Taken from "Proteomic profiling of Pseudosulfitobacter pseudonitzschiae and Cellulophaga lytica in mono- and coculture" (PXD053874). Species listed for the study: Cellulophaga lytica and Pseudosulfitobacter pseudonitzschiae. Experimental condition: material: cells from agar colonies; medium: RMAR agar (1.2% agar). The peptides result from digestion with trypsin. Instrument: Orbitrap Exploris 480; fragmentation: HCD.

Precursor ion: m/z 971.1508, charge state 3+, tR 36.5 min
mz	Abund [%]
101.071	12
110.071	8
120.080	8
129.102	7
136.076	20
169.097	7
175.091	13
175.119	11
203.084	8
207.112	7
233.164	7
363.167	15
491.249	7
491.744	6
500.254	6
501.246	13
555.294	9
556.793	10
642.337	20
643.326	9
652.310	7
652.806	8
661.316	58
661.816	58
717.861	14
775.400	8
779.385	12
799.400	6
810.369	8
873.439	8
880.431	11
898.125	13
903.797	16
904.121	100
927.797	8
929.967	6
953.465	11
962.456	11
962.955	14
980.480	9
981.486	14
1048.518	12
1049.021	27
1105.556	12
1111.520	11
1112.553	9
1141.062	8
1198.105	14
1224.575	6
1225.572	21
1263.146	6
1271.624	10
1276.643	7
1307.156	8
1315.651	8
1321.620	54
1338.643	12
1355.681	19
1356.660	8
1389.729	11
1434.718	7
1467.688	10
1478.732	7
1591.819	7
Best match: MAPAFNAIHTFLYLPNETTHSGSHVR
Conf.: 99%
Chemical formula: C131H195N37O37S
Theoretical neutral mass: 2910.4235 Da
Precursor error: +2.4 ppm
Backbone bonds with an ion: 13 of 25
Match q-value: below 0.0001
Source protein: Na(+)-translocating NADH-quinone reductase subunit B (nqrB, F0RB64)
Organism: Cellulophaga lytica
Residues whose order the peaks leave open: M1-A2, P3-I8, T10-L12, N16-E17, G22-V25
Fragment assignments: y1 = 175.119, y5 = 555.294, y6 = 642.337, y7 = 779.385, y8 = 880.431, y9 = 981.486, y9++ = 491.249, y11 = 1224.575, y12 = 1321.620, y12++ = 661.316, y13 = 1434.718, y13++ = 717.861, y14++ = 799.400, y18++ = 1048.518, b2 = 203.084, b9 = 953.465, y12-H2O++ = 652.310, y12-NH3++ = 652.806, a2 = 175.091, internal-PAFNA = 501.246, immonium H = 110.071, immonium F = 120.080, immonium Y = 136.076, y12++ M+1 = 661.816, y18++ M+1 = 1049.021